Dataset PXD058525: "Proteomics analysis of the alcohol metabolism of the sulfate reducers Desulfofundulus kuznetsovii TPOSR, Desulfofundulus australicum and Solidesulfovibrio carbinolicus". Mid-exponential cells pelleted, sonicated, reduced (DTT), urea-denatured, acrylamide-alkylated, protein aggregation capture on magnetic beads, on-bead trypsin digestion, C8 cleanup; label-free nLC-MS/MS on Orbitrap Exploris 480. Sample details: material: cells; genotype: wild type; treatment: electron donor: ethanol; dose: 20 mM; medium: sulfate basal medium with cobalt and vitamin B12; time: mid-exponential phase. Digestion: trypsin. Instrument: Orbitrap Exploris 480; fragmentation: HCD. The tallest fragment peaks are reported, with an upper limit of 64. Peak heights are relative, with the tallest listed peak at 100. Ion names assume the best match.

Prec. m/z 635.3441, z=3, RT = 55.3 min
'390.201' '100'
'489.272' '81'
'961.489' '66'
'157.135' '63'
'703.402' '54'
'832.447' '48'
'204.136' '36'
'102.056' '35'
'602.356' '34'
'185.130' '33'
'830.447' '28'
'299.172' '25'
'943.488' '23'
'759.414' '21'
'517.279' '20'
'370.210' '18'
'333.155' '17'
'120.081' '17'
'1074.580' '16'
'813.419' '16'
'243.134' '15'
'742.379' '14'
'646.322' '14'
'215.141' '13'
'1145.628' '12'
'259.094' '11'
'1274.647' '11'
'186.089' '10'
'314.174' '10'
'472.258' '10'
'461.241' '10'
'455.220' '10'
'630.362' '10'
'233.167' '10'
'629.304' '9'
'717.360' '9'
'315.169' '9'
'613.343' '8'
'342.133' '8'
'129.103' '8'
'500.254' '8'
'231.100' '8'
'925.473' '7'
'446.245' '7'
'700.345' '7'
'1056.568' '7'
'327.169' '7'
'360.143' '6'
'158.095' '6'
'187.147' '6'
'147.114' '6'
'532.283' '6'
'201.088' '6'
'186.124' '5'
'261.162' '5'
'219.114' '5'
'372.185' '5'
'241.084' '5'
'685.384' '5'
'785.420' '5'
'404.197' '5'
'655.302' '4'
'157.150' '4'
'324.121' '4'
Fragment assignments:
- y1, 147.114
- y2, 204.136
- y4, 390.201
- y5, 489.272
- y6, 602.356
- y7, 703.402
- y8, 832.447
- y9, 961.489
- y10, 1074.580
- y11, 1145.628
- y12, 1274.647
- b2, 185.130
- b3, 299.172
- b4, 370.210
- b5, 517.279
- b6, 630.362
- b7, 759.414
- b8, 830.447
- y1-H2O, 129.103
- y2-H2O, 186.124
- y3-H2O, 315.169
- y4-H2O, 372.185
- y7-H2O, 685.384
- y9-H2O, 943.488
- y10-H2O, 1056.568
- b5-NH3, 500.254
- b6-NH3, 613.343
- b7-NH3, 742.379
- b8-NH3, 813.419
- a2, 157.135
- internal NA-CO, 158.095
- internal NA, 186.089
- internal TL-CO, 187.147
- internal EA, 201.088
- internal TL, 215.141
- internal AF, 219.114
- internal ET, 231.100
- internal FI-CO, 233.167
- internal EE-H2O, 241.084
- internal IE, 243.134
- internal EE, 259.094
- internal FI, 261.162
- internal IEA, 314.174
- internal EET-H2O, 342.133
- internal EET, 360.143
- internal LNAF, 446.245
- internal AFIE, 461.241
- immonium E, 102.056
- immonium F, 120.081
Proposed peptide: ALNAFIEAIEETLVGEGK
Probability: 99%
Modified residues: none
Chemical formula: C85H138N20O29
Calculated monoisotopic mass: 1902.9939 Da
Mass error: +8.7 ppm
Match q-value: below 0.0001
Precursor neutral mass: 1903.010 Da